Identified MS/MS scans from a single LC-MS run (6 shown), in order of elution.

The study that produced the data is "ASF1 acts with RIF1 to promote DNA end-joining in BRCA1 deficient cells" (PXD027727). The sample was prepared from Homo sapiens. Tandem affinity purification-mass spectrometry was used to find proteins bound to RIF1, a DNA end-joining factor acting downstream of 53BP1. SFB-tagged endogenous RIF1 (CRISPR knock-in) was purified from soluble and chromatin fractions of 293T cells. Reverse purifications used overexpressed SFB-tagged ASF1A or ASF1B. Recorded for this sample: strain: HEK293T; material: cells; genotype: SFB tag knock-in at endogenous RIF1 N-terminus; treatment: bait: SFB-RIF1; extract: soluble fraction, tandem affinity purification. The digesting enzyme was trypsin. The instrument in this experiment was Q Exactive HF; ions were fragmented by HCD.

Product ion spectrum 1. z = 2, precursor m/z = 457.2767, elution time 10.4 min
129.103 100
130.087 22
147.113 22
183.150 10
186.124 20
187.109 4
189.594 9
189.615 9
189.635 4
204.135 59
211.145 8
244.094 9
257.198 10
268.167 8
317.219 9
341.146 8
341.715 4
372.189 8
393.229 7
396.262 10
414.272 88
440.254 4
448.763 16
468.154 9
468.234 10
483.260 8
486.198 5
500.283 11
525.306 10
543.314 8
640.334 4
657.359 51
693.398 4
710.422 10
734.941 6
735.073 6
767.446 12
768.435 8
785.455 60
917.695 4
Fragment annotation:
147.113 → y1 +K
204.135 → y2 +G
317.219 → y3 +L
414.272 → y4 +P
543.314 → y5 +E
657.359 → y6 +N
785.455 → y7 +K
393.229 → y7^2
257.198 → b2 +KK
500.283 → b4 +NE
710.422 → b6 +PL
767.446 → b7 +G
129.103 → y1-18
130.087 → y1-17
186.124 → y2-18
187.109 → y2-17
396.262 → y4-18
525.306 → y5-18
640.334 → y6-17
483.260 → b4-17
693.398 → b6-17
448.763 → p-17^2
183.150 → internal PL-28
211.145 → internal PL
244.094 → internal NE
268.167 → internal PLG
341.146 → internal NEP
372.189 → internal KNE
Ranked matches:
1. KKNEPLGK, probability 99%
Source protein: Telomere-associated protein RIF1 (RIF1, Q5UIP0)
Position in protein: 792-799
Residues whose order the peaks leave open: none

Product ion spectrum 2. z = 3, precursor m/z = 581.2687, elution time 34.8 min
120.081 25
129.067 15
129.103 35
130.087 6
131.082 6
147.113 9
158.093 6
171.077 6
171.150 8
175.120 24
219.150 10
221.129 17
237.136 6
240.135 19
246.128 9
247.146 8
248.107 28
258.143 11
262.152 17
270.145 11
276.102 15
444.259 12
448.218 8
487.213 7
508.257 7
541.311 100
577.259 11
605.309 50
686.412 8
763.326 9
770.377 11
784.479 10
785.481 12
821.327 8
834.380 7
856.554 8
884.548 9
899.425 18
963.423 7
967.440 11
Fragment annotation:
175.120 → y1 +R
508.257 → y4 +SVM[+15.9949]
605.309 → y5 +P
834.380 → y7 +ND
963.423 → y8 +E
276.102 → b2 +TC[+71.0371]
158.093 → y1-17
444.259 → y4-64
541.311 → y5-64
770.377 → y7-64
899.425 → y8-64
248.107 → a2
487.213 → internal KEND
120.081 → F immonium
Ranked matches:
1. TC[+71.0371]VFEKENDPSVM[+15.9949]R, probability 90%
Source protein: Acetyl-CoA carboxylase 1 (ACACA, Q13085)
Position in protein: 742-755

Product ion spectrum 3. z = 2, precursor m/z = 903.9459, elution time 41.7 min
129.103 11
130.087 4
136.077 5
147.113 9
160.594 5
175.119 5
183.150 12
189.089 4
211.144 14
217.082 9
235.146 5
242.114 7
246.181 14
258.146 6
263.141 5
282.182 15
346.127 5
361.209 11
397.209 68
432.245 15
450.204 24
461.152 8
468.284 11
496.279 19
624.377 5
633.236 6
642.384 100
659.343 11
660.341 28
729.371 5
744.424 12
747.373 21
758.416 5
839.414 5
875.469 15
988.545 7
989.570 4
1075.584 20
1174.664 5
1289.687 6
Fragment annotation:
147.113 → y1 +K
450.204 → y3 +C[+71.0371]E
660.341 → y5 +PI
747.373 → y6 +S
875.469 → y7 +K
988.545 → y8 +I
1075.584 → y9 +S
1174.664 → y10 +V
1289.687 → y11 +D
633.236 → b6
129.103 → y1-18
130.087 → y1-17
258.146 → y2-18
242.114 → b3-18
346.127 → internal SEE
461.152 → internal SEED
Ranked matches:
1. ATSEEDVSIKSPIC[+71.0371]EK, probability 90%
Source protein: Telomere-associated protein RIF1 (RIF1, Q5UIP0)
Position in protein: 1606-1621

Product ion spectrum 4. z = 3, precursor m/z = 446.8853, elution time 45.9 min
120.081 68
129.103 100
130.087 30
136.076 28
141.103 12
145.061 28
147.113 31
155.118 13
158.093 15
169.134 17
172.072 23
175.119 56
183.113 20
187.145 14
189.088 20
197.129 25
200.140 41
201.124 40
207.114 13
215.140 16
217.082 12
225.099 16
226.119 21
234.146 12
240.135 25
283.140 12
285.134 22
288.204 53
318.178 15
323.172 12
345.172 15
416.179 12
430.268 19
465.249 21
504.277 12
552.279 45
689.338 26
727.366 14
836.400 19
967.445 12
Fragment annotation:
147.113 → y1 +K
318.178 → y3 +GN
465.249 → y4 +F
552.279 → y5 +S
689.338 → y6 +H
345.172 → y6^2
836.400 → y7 +F
967.445 → y8 +M
145.061 → b2 +SG
129.103 → y1-18
130.087 → y1-17
416.179 → internal MFH
120.081 → F immonium
Ranked matches:
1. SGNIMFHSFGNK, probability 90%
Source protein: Acetyl-CoA carboxylase 2 (ACACB, O00763)
Position in protein: 1672-1683
Residues whose order the peaks leave open: S1-G2, N3-I4, G10-N11

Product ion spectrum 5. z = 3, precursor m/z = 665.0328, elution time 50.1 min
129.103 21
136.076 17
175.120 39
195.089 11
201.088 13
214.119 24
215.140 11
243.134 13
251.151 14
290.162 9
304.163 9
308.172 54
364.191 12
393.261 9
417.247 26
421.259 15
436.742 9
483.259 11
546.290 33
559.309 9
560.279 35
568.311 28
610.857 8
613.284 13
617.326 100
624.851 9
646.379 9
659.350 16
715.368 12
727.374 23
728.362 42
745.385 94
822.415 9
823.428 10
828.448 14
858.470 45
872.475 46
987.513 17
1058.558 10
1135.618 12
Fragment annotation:
175.120 → y1 +R
304.163 → y2 +E
417.247 → y3 +L
546.290 → y4 +E
617.326 → y5 +A
745.385 → y6 +Q
858.470 → y7 +I
987.513 → y8 +E
1058.558 → y9 +A
308.172 → b3 +LGH
421.259 → b4 +L
1135.618 → b10
568.311 → b10^2
624.851 → b11^2 +I
727.374 → y6-18
728.362 → y6-17
364.191 → y6-18^2
290.162 → b3-18
559.309 → b10-18^2
393.261 → a4
659.350 → p-17^3
195.089 → internal GH
201.088 → internal EA
215.140 → internal EI-28
243.134 → internal EI
251.151 → internal HL
Ranked matches:
1. LGHLKKEEAEIQAELER, probability 99%
Residues whose order the peaks leave open: L1-H3, K5-E8

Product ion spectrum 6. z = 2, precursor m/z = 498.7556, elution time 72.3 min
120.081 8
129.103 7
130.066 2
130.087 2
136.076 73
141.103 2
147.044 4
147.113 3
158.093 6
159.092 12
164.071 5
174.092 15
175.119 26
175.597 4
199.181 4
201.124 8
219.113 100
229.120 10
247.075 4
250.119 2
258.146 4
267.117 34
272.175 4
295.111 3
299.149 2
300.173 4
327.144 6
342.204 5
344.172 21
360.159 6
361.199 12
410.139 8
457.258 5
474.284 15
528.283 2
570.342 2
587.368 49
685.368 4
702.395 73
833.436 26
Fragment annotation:
175.119 → y1 +R
361.199 → y2 +W
474.284 → y3 +L
587.368 → y4 +L
702.395 → y5 +D
833.436 → y6 +M
295.111 → b2 +YM
410.139 → b3 +D
158.093 → y1-17
344.172 → y2-17
457.258 → y3-17
570.342 → y4-17
685.368 → y5-17
267.117 → a2
201.124 → internal DL-28
229.120 → internal DL
247.075 → internal MD
272.175 → internal LW-28
300.173 → internal LW
342.204 → internal DLL
360.159 → internal MDL
528.283 → internal DLLW
136.076 → Y immonium
159.092 → W immonium
Ranked matches:
1. YMDLLWR, probability 99%
Source protein: Nuclear pore complex protein Nup155 (NUP155, O75694)
Position in protein: 1077-1083
Residues whose order the peaks leave open: none